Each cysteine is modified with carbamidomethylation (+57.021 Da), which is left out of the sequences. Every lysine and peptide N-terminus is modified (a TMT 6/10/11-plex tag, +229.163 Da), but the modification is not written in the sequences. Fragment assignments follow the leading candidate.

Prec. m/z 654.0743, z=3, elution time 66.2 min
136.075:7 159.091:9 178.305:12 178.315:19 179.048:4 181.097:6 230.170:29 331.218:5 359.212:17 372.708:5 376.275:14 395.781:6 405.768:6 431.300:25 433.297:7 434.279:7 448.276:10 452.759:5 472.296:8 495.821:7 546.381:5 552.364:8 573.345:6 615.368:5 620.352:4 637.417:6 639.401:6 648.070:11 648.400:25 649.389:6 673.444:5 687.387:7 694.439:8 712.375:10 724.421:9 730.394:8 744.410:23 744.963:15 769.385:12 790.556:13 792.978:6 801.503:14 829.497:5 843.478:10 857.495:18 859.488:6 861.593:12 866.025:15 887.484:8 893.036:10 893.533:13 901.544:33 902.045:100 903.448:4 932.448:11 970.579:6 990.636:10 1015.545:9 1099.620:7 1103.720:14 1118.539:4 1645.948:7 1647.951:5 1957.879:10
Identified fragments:
* 376.275 = y1 +K
* 790.556 = y3 +GK
* 395.781 = y3^2
* 861.593 = y4 +A
* 431.300 = y4^2
* 990.636 = y5 +E
* 495.821 = y5^2
* 1103.720 = y6 +L
* 552.364 = y6^2
* 637.417 = y8^2 +GI
* 694.439 = y9^2 +N
* 744.963 = y10^2 +T
* 801.503 = y11^2 +L
* 359.212 = b1 +E
* 472.296 = b2 +L
* 573.345 = b3 +T
* 687.387 = b4 +N
* 744.410 = b5 +G
* 857.495 = b6 +I
* 970.579 = b7 +L
* 1099.620 = b8 +E
* 792.978 = b11^2 +AGK
* 331.218 = a1
* 829.497 = a6
* 648.070 = precursor-H2O^3
* 648.400 = precursor-NH3^3
* 615.368 = EAGK internal
* 230.170 = tag ion
Sequences that fit:
* ELTNGILEAGKK (confident)
Modified residues: only the fixed ones | Molecular formula: C79[13C]12H157N18[15N]3O25 | Calculated mass: 1959.1973 Da | Explained intensity: 45% | Cleavages seen: 10 of 11 | Order not fixed by the main ion series: G10-K11

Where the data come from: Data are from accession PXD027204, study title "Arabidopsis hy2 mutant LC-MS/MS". Species sampled: Arabidopsis thaliana. Recorded for this sample: strain: Col-4; material: seedlings; genotype: wild type; medium: half-strength Murashige and Skoog, 1% sucrose, agar; fraction: 5. The proteins were cleaved with trypsin. Spectra were acquired by HCD fragmentation; the instrument was Orbitrap Fusion Lumos.